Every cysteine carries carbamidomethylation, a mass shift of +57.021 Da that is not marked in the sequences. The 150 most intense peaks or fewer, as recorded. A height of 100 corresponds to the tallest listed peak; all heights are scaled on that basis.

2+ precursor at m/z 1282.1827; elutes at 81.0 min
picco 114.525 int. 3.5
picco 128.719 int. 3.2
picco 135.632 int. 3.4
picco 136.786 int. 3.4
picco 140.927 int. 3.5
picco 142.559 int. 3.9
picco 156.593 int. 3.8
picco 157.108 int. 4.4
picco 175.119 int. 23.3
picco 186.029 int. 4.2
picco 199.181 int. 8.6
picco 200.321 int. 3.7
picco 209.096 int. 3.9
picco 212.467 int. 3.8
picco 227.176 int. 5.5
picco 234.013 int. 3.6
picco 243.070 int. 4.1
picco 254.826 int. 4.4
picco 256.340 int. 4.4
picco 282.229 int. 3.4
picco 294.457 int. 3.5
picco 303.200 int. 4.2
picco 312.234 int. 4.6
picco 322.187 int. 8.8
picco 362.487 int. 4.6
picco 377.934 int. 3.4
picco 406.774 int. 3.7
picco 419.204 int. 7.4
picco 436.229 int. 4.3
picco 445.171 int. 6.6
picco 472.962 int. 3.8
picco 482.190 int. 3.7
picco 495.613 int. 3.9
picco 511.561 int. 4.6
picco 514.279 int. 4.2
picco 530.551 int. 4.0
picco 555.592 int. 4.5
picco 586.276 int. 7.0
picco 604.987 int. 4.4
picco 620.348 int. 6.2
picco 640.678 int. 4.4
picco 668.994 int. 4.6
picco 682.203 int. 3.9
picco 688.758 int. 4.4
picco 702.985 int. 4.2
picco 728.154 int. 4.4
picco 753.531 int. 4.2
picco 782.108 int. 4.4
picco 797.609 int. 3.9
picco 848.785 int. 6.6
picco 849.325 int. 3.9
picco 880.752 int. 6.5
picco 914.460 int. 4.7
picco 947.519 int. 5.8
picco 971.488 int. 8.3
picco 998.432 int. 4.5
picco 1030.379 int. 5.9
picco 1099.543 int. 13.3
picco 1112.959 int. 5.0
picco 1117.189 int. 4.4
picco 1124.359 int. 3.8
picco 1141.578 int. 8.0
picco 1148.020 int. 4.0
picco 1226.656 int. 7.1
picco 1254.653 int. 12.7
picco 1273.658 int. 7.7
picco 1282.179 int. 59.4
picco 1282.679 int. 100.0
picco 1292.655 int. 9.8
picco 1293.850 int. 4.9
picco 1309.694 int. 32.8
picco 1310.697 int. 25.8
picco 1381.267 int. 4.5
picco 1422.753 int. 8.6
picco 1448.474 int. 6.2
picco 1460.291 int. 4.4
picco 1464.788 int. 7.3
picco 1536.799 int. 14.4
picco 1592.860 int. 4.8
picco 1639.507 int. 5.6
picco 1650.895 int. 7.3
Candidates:
1) LLEGEESRINLPIQTYSALNFR - 99%
Modified residues: none; Theoretical neutral mass: 2562.3442 Da; Precursor error: +2.6 ppm; Cleavages seen: 11 of 21; Source protein: Desmin (DES, P17661); Position in protein: 408-429; Protein's organism: Homo sapiens; Precursor neutral mass: 2562.351 Da; Stretches of unproven order: E3-R8, P12-I13, T15-S17, A18-L19
Marked peaks: y(1)+ +R (175.119) | y(2)+ +F (322.187) | y(3)+ +N (436.229) | y(5)+ +AL (620.348) | y(8)+ +TYS (971.488) | y(9)+ +Q (1099.543) | y(11)+ +PI (1309.694) | y(12)+ +L (1422.753) | y(13)+ +N (1536.799) | b(2)+ +LL (227.176) | b(8)+ (914.460) | b(10)+ +IN (1141.578) | b(11)+ +L (1254.653) | b(13)+ +PI (1464.788) | b(14)+ +Q (1592.860) | y(1)-H2O+ (157.108) | y(3)-NH3+ (419.204) | y(11)-NH3+ (1292.655) | a(2)+ (199.181) | precursor-NH3++ (1273.658) | precursor++ (1282.179) | precursor++ isotope (1282.679) | y(11)+ isotope (1310.697)

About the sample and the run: Species sampled: Homo sapiens. Recorded for this sample: clinical group: histologically normal; time: adult; material: rectum; extract: basic reversed-phase peptide fractionation; method: basic reversed-phase fractionation, LTQ Orbitrap Elite; fraction: 01. Peptides were produced with trypsin as the protease. Fragmentation type: HCD.